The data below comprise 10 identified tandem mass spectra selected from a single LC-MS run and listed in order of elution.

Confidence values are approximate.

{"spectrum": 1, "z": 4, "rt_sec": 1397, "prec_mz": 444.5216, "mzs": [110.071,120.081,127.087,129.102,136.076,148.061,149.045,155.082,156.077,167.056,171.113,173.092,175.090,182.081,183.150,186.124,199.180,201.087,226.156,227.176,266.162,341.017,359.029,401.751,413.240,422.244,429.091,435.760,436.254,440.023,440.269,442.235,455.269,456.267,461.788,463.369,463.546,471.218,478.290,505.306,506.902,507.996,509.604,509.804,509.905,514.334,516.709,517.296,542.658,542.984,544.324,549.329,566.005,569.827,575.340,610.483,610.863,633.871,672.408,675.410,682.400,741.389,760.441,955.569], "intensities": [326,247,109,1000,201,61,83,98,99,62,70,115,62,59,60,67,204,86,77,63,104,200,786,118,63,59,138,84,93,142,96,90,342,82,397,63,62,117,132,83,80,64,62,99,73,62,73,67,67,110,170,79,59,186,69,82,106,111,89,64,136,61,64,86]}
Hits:
1) EALIKHKPSVKGRAQL: fairly confident, 90%
PTMs: none
Error: -0.2 ppm
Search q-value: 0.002
What each peak is: 110.071: imm H; 173.092: a2; 201.087: b2; 401.751: b7-H2O^2; 440.023: precursor-H2O^4; 440.269: precursor-NH3^4; 478.290: y9^2; 544.324: y5; 610.863: y11^2; 672.408: y6; 955.569: y9

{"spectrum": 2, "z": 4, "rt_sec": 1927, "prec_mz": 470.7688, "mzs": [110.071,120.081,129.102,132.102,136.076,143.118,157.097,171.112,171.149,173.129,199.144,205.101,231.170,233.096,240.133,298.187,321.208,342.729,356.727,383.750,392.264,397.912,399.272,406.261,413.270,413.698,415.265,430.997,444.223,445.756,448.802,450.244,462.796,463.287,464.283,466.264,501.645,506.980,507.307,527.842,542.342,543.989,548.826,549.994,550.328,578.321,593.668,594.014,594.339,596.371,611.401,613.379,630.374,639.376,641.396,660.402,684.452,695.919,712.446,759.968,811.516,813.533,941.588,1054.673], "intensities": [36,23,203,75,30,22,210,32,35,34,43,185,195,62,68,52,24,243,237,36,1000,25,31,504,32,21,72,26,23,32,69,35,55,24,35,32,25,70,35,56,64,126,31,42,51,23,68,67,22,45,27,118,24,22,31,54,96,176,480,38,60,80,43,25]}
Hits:
1) TMEKAGAHLQGGAKRVII: confident, 99%
PTMs: none
Error: -0.0 ppm
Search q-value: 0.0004
What each peak is: 110.071: imm H; 132.102: y1; 205.101: a2; 233.096: b2; 397.912: y11^3; 413.698: b8^2; 464.283: y14^3; 466.264: precursor-H2O^4; 506.980: y15^3; 527.842: y10^2; 549.994: y16^3; 550.328: y16^3 13C; 593.668: y17^3; 596.371: y11^2; 660.402: y13^2; 695.919: y14^2; 759.968: y15^2; 813.533: y8; 941.588: y9; 1054.673: y10

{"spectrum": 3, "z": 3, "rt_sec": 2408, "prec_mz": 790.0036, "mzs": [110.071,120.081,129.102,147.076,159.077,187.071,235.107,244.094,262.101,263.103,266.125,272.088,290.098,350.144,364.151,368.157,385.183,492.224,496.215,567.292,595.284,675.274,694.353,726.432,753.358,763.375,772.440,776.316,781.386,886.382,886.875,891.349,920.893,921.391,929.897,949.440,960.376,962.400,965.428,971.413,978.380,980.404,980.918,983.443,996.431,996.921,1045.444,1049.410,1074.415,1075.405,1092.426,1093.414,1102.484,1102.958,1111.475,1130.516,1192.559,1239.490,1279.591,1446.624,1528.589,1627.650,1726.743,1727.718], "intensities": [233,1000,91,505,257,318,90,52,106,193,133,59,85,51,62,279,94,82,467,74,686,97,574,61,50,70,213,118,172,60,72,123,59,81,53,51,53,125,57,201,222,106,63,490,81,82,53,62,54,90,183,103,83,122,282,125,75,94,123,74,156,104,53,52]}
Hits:
1) TEHQVVSSDFNSDTHSSTFDAG: confident, 99%
PTMs: none
Error: +0.1 ppm
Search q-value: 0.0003
What each peak is: 110.071: imm H; 120.081: imm F; 147.076: y2; 159.077: int DA-CO; 187.071: int DA; 235.107: int DF-CO; 244.094: y3-H2O; 262.101: y3; 263.103: int DF; 266.125: int HQ; 272.088: int SSD-H2O; 290.098: int SSD; 350.144: b3-H2O; 364.151: int TFD; 368.157: b3; 492.224: b9^2; 496.215: b4; 567.292: a5; 595.284: b5; 694.353: b6; 763.375: b7-H2O; 781.386: b7; 886.382: b16^2; 886.875: b16^2 13C; 920.893: b17-H2O^2; 921.391: b17-NH3^2; 929.897: b17^2; 965.428: b9-H2O; 971.413: b18-H2O^2; 983.443: b9; 1045.444: b19-NH3^2; 1102.958: b20-NH3^2; 1111.475: b20^2; 1130.516: b10; 1446.624: b13

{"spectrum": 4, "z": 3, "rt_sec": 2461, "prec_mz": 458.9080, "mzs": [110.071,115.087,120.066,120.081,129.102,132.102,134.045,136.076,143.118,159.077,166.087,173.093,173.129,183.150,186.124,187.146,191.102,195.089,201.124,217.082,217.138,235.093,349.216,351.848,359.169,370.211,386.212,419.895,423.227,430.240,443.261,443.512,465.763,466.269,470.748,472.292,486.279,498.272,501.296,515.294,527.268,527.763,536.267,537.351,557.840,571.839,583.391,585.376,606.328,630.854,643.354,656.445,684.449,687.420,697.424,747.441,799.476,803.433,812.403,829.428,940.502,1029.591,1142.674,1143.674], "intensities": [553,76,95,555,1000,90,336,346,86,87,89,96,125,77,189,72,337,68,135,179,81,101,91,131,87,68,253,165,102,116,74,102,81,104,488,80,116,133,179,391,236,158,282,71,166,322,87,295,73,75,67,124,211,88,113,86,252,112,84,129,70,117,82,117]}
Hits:
1) HGRWFAGKMITA: fairly confident, 90%
PTMs: none
Error: -0.4 ppm
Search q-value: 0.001
What each peak is: 110.071: imm H; 120.081: imm F; 173.093: y2-H2O; 191.102: y2; 195.089: b2; 470.748: b8^2; 527.268: b9-H2O^2; 527.763: b9-NH3^2; 536.267: b9^2; 812.403: b7; 940.502: b8

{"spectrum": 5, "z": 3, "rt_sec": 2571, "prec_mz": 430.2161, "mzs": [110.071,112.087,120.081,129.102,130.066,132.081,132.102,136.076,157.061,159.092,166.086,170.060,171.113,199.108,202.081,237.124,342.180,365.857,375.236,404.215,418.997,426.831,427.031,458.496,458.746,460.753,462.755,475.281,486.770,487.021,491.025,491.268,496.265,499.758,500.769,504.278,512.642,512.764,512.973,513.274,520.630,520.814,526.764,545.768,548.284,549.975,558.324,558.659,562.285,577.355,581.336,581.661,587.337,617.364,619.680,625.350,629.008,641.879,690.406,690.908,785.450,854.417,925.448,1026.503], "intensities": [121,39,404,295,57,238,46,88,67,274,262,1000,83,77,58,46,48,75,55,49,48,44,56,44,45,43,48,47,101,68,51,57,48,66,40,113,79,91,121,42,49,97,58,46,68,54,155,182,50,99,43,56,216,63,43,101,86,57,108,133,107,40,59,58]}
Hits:
1) PTSDKGRFYAF: fairly confident, 90%
PTMs: none
Error: +1.3 ppm
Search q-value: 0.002
What each peak is: 112.087: imm R-NH3; 120.081: imm F; 136.076: imm Y; 166.086: y1; 171.113: a2; 199.108: b2; 237.124: y2; 526.764: b9^2; 545.768: y9^2; 562.285: b10^2

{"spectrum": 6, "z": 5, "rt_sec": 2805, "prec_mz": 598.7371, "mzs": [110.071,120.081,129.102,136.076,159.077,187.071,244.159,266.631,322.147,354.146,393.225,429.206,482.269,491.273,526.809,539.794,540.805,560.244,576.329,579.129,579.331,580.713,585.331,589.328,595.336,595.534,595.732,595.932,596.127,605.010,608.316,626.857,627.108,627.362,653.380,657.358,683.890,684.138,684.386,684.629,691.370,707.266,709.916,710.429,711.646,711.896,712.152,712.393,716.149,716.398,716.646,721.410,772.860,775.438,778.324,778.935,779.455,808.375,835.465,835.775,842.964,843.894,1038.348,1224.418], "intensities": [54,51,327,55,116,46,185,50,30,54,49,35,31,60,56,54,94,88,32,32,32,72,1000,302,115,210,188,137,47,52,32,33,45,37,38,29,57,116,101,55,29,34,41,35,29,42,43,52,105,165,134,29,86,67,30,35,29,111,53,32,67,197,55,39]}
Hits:
1) KELDYERIHKKMLKPAFIFDGRRV: fairly confident, 90%
PTMs: none
Error: +0.2 ppm
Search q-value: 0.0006
What each peak is: 110.071: imm H; 120.081: imm F; 136.076: imm Y; 244.159: y4^2; 393.225: y10^3; 540.805: y9^2; 589.328: y10^2; 595.336: precursor-NH3^5; 595.534: precursor-NH3^5 13C; 595.732: precursor-NH3^5 13C2; 595.932: precursor-NH3^5 13C3; 605.010: b14^3; 653.380: y11^2; 709.916: y12^2; 711.896: b11-H2O^2; 712.393: b11-NH3^2; 775.438: y13^2; 835.465: y20^3; 842.964: b13^2

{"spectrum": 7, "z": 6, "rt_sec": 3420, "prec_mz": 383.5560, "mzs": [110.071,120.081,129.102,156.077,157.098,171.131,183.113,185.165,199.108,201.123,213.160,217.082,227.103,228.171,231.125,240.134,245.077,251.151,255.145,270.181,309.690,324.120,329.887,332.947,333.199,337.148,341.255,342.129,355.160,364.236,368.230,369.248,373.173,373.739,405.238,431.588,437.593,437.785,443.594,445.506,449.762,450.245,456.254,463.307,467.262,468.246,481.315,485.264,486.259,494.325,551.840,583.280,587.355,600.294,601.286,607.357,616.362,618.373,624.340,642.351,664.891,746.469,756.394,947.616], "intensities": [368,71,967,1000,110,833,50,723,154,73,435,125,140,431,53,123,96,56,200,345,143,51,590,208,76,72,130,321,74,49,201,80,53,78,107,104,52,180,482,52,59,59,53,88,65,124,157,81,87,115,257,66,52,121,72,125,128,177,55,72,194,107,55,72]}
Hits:
1) LVGVDEKLNPEDIKKHLLVH: confident, 99%
PTMs: none
Error: -1.2 ppm
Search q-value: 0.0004
What each peak is: 110.071: imm H; 129.102: int VG-CO; 156.077: y1; 157.098: int VG; 185.165: a2; 199.108: int PE-CO; 213.160: b2; 217.082: int DE-CO; 227.103: int PE; 245.077: int DE; 251.151: int HL; 255.145: y2; 270.181: b3; 309.690: y5^2; 324.120: int PED-H2O; 329.887: y8^3; 341.255: a4; 342.129: int PED; 355.160: int DEK-H2O; 364.236: int HLL; 368.230: y3; 369.248: b4; 373.173: int DEK; 373.739: y6^2; 437.785: y7^2; 443.594: y11^3; 481.315: y4; 486.259: int DEKL; 494.325: y8^2; 551.840: y9^2; 607.357: y10-H2O^2; 616.362: y10^2; 618.373: y5; 664.891: y11^2; 746.469: y6

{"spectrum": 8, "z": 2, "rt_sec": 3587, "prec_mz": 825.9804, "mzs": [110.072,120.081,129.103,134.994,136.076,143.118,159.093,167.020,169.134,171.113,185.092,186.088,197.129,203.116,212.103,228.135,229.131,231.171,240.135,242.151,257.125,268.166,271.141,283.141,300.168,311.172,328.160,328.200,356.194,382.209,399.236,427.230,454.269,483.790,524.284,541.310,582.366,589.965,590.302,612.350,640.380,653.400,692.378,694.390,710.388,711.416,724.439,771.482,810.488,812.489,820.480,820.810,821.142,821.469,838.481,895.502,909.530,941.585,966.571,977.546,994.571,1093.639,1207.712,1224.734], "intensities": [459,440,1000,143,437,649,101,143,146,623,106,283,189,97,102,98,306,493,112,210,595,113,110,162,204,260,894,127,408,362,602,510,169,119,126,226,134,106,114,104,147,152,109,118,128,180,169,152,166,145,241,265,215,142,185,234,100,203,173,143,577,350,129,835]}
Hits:
1) AVAGGAPSVGIKAANGVVL: fairly confident, 90%
PTMs: none
Error: -0.1 ppm
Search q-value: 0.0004
What each peak is: 143.118: a2; 171.113: b2; 186.088: int AGG; 228.135: int VAG; 231.171: y2; 242.151: b3; 257.125: int AAN; 271.141: int NGV; 283.141: int GGAP; 328.200: a5; 356.194: b5; 399.236: a6; 427.230: b6; 454.269: int PSVGI; 524.284: b7; 582.366: int PSVGIK; 692.378: b9-H2O; 710.388: b9; 771.482: y8; 941.585: y10; 1207.712: y13-NH3; 1224.734: y13

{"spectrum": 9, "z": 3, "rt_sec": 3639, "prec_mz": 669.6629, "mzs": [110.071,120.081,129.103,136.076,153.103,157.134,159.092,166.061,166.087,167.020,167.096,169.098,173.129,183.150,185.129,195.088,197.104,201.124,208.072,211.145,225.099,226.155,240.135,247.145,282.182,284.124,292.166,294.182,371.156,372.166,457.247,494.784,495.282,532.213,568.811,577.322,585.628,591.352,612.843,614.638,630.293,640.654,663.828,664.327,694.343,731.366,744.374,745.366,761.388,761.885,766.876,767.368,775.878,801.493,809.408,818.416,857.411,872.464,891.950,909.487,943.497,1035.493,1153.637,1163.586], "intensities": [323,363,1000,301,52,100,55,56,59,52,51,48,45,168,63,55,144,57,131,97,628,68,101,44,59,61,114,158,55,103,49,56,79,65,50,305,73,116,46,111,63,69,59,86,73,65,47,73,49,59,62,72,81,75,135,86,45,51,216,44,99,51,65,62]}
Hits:
1) SHFNPRDYLEKYYKF: confident, 99%
PTMs: none
Error: -0.9 ppm
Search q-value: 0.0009
What each peak is: 110.071: imm H; 120.081: imm F; 136.076: imm Y; 166.087: y1; 197.104: a2; 225.099: b2; 292.166: int KY; 294.182: y2; 372.166: b3; 457.247: y3; 630.293: b10^2; 640.654: y14^3; 694.343: b11^2; 731.366: y5-NH3; 761.388: y11^2; 761.885: y11^2 13C; 766.876: b12-H2O^2; 767.368: b12-NH3^2; 775.878: b12^2; 809.408: y12-H2O^2; 818.416: y12^2; 857.411: b13^2; 891.950: y13^2
Likely interfering peptide: LAPLAKVIHDNF, 2+, precursor 669.38. Ions: 185.129: b2; 282.182: b3; 532.213: y4; 744.374: y6; 872.464: y7; 943.497: y8; 1153.637: y10

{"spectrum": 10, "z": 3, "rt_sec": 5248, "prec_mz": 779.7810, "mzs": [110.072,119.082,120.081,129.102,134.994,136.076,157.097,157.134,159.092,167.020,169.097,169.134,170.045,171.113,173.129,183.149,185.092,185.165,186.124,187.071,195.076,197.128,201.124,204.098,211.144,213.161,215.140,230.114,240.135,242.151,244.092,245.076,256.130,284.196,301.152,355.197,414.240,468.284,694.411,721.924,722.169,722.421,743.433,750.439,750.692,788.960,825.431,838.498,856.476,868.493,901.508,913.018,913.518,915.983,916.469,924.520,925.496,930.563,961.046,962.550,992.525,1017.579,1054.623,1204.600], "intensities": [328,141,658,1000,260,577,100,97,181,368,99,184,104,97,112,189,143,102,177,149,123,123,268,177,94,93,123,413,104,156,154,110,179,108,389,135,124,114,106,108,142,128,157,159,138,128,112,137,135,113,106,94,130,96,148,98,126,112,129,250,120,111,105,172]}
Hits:
1) TQALVLAPTRELAQQIQKVVM: fairly confident, 90%
PTMs: none
Error: -1.6 ppm
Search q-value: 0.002
What each peak is: 230.114: b2; 301.152: b3; 414.240: b4; 721.924: y12^2; 722.421: y12^2 13C; 856.476: y15^2; 913.018: y16^2; 913.518: y16^2 13C; 962.550: y17^2; 1054.623: y19^2

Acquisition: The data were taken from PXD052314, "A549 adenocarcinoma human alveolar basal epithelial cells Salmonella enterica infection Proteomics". The study's record names Escherichia coli and Homo sapiens. Measurement was carried out with no protease digestion. Acquired on Orbitrap Exploris 480 with HCD.